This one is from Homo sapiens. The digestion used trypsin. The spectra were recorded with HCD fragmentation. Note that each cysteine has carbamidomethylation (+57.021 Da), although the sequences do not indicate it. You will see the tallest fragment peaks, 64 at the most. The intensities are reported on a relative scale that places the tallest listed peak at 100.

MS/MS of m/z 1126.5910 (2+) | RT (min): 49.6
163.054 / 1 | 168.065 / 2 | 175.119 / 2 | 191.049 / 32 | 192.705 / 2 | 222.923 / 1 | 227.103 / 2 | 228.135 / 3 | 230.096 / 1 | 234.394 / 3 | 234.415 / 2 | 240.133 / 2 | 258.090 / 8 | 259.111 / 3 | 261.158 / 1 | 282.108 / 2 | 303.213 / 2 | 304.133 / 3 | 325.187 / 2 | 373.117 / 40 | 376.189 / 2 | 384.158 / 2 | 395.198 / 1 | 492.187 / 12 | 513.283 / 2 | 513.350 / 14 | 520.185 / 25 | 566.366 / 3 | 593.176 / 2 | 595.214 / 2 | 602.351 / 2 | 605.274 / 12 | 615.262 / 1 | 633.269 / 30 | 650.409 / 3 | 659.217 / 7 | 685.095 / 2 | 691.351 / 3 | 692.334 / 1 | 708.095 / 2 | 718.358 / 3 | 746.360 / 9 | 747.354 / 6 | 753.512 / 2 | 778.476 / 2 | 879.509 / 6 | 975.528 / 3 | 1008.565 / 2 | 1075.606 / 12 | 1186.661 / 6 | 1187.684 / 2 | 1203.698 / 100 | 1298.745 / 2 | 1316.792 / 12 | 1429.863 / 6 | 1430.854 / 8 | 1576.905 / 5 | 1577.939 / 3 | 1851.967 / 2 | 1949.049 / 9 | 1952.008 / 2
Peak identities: 303.21 is y2 | 513.35 is y4 | 650.41 is y5 | 778.48 is y6 | 879.51 is y7 | 1203.70 is y10 | 602.35 is y10²⁺ | 1316.79 is y11 | 1429.86 is y12 | 1851.97 is y15 | 1949.05 is y16 | 191.05 is b1 | 304.13 is b2 | 1186.66 is y10-NH3 | 240.13 is b2-CH4SO | 163.05 is a1 | 228.14 is internal-VQ | 230.10 is internal-PC-CO | 258.09 is internal-PC | 261.16 is internal-FL | 325.19 is internal-PVQ | 373.12 is internal-PCD | 376.19 is internal-DFL | 520.19 is internal-PCDF | 633.27 is internal-PCDFL | 691.35 is internal-PVQTQH
Leading candidate: (carb)-M(ox)IPCDFLIPVQTQHPIRK [0.99]
PTMs: carbamylation on the N-terminus and oxidation on M1 | Chemical formula: C100H162N28O27S2 | Calculated mass: 2251.1606 Da | Error: +3.1 ppm | Explained intensity: 72% | Cleavages seen: 11 of 17 | From protein: Glucose-6-phosphate isomerase (GPI, P06744) | Residues: 401-418 | Protein's organism: Homo sapiens | Stretches of unproven order: C4-F6, P9-Q11, P15-I16, R17-K18